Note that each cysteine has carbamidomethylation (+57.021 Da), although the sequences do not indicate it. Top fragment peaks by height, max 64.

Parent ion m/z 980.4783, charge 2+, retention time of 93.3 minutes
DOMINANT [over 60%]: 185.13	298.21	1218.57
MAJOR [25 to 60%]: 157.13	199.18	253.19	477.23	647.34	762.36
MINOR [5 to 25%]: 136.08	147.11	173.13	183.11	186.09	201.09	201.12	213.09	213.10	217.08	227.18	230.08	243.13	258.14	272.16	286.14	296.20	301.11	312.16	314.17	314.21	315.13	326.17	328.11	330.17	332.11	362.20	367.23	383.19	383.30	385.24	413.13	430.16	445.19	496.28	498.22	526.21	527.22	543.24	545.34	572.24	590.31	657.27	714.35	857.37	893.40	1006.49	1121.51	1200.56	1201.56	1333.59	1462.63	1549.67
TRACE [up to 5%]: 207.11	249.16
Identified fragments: 185.13 b2 | 298.21 b3 | 1218.57 y11 | 647.34 y6 | 199.18 int. LI-28 | 477.23 y4 | 157.13 a2 | 762.36 y7 | 893.40 y8 | 1006.49 y9 | 1549.67 y14 | 362.20 y3 | 572.24 int. PDLMD | 332.11 int. SED | 1333.59 y12 | 326.17 int. PDL | 201.12 int. IS | 227.18 int. LI | 213.09 int. DP | 445.19 int. ISED | 258.14 y2-17 | 312.16 int. ISE-18 | 1201.56 y11-18 isotope | 1200.56 y11-18 | 217.08 int. SE | 328.11 int. DPD | 147.11 y1 | 286.14 int. DGI | 314.21 int. LIS | 1462.63 y13 | 173.13 int. IS-28 | 296.20 int. LIS-18 | 1121.51 y10 | 385.24 int. ALIS | 590.31 y5 | 183.11 int. IS-18 | 330.17 int. ISE
Proposed peptides:
1) LALISEDPDLMDGIDSQK, probability 0.99
PTMs: none; Formula: C83H138N20O32S; Theoretical neutral mass: 1958.9507 Da; Share of listed intensity explained: 72%; Bond coverage: 15 of 17; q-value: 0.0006; Peptide ends: one end was not made by the enzyme; Order not fixed by the main ion series: L1-A2, S16-Q17

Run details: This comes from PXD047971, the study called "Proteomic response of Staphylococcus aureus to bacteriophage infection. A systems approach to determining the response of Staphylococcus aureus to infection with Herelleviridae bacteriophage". The sample under study is from Staphylococcus aureus. Sample details: strain: SA191REV (sequence type 239); material: cells; medium: LB. The protein sample was treated with trypsin for digestion. Data were collected on Q Exactive HF.